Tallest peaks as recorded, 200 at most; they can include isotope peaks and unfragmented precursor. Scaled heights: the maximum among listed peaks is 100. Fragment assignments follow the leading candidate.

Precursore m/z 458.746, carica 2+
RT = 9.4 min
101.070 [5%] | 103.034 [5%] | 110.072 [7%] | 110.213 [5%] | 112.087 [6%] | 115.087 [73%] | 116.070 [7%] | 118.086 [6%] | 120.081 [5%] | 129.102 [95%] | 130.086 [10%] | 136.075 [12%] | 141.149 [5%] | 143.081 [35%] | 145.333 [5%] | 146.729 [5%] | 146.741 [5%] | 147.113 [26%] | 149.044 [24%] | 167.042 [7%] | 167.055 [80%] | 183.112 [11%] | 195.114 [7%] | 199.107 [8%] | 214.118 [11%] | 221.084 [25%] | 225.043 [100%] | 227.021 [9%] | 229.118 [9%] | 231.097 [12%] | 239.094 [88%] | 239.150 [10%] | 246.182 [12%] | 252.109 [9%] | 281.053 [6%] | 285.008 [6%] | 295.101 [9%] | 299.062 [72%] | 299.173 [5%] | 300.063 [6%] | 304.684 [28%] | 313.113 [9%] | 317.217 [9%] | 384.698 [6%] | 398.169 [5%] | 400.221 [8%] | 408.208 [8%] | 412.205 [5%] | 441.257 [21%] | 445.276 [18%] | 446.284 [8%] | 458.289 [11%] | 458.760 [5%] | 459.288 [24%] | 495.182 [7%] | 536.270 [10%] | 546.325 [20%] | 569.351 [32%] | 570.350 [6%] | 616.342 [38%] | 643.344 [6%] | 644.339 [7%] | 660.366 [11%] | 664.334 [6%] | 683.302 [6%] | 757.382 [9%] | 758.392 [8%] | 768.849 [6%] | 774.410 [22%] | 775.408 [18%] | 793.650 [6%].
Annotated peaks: 147.113: y1 +K, 246.182: y2 +V, 317.217: y3 +A, 445.276: y5 +GA, 546.325: y6 +T, 660.366: y7 +N, 774.410: y8 +N, 143.081: b2 +AA, 129.102: y1-H2O, 130.086: y1-NH3, 643.344: y7-NH3, 757.382: y8-NH3, 115.087: a2, 299.173: internal GAAV, 446.284: y5 isotope, 758.392: y8-NH3 isotope, 775.408: y8 isotope
Peptide call: AANNTGAAVK
Probability: 99%
Molecular formula: C37H65N13O14
Protein match: Small ribosomal subunit protein uS7 (rpsG, P21469)
Location: 127-136
Protein's organism: Bacillus subtilis
Neutral mass: 915.477 Da
Specificity: one end was not made by the enzyme

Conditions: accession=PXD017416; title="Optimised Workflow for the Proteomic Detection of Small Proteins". The sample was sourced from Bacillus subtilis subsp. subtilis str. 168. Experimental condition: strain: 168 trp+; material: cells (intracellular proteins); extract: Lys-C digest; method: Q Exactive, HCD. Note that fragmentation was by HCD.